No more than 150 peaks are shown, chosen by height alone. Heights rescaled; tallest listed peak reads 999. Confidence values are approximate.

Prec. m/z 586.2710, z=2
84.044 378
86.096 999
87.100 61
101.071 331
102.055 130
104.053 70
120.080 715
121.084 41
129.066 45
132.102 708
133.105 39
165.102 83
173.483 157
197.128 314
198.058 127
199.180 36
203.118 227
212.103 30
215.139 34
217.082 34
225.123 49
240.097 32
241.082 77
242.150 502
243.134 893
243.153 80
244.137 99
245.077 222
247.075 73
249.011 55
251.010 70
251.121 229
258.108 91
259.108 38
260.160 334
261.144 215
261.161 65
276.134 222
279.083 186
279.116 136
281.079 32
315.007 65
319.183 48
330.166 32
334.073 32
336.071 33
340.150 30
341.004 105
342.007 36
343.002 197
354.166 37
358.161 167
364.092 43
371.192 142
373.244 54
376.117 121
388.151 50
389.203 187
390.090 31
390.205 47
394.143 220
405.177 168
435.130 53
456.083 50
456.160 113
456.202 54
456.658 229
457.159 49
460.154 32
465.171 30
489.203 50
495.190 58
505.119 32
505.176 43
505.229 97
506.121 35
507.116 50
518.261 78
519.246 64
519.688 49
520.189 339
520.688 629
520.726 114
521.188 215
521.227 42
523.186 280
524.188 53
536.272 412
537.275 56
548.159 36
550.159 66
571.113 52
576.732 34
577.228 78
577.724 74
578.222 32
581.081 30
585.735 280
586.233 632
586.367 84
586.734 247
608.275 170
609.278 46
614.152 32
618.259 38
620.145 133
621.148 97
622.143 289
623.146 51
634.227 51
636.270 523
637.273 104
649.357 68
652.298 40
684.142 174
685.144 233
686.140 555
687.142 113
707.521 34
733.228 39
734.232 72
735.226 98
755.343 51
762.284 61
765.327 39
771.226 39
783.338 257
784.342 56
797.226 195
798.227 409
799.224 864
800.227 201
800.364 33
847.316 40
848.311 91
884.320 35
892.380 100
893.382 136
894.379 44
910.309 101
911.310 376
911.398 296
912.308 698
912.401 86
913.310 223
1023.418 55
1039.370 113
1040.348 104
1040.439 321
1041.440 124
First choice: FMDEIFQEL
Estimated probability: 0.99
Theoretical neutral mass: 1170.5267 Da | Error: +0.6 ppm | Matched intensity: 42% | Precursor neutral mass: 1170.527 Da
Matched peaks:
- 84.044: imm E-H2O
- 86.096: imm L/I
- 87.100: imm L/I 13C
- 101.071: imm Q
- 102.055: imm E
- 104.053: imm M
- 120.080: imm F
- 121.084: imm F 13C
- 132.102: y1
- 133.105: y1 13C
- 243.134: y2-H2O
- 244.137: y2-H2O 13C
- 251.121: a2
- 261.144: y2
- 279.116: b2
- 340.150: int DEI-H2O
- 358.161: int DEI
- 371.192: y3-H2O
- 376.117: int MDE
- 389.203: y3
- 390.205: int EIF
- 394.143: b3
- 405.177: int FQE
- 489.203: int MDEI
- 495.190: a4
- 505.176: b4-H2O
- 505.229: int DEIF
- 518.261: y4-H2O
- 519.246: y4-NH3
- 523.186: b4
- 524.188: b4 13C
- 536.272: y4
- 537.275: y4 13C
- 608.275: a5
- 609.278: a5 13C
- 618.259: b5-H2O
- 636.270: b5
- 637.273: b5 13C
- 649.357: y5
- 755.343: a6
- 765.327: b6-H2O
- 783.338: b6
- 784.342: b6 13C
- 893.382: b7-H2O
- 894.379: b7-H2O 13C
- 911.398: b7
- 912.401: b7 13C
- 1023.418: b8-NH3
- 1040.439: b8
- 1041.440: b8 13C

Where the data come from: Organism of origin: Homo sapiens. Recorded for this sample: run type: fraction series; strain: SK-N-MC expressing HLA-A*02:01; material: cells; health: Ewing sarcoma; treatment: interferon gamma; dose: 100 IU/mL; time: 24 h; extract: HLA class I peptides (bb7.2 immunoprecipitation); fraction: 9. Peptides analyzed as is, no protease digest. Instrument and fragmentation method: Orbitrap Fusion, HCD.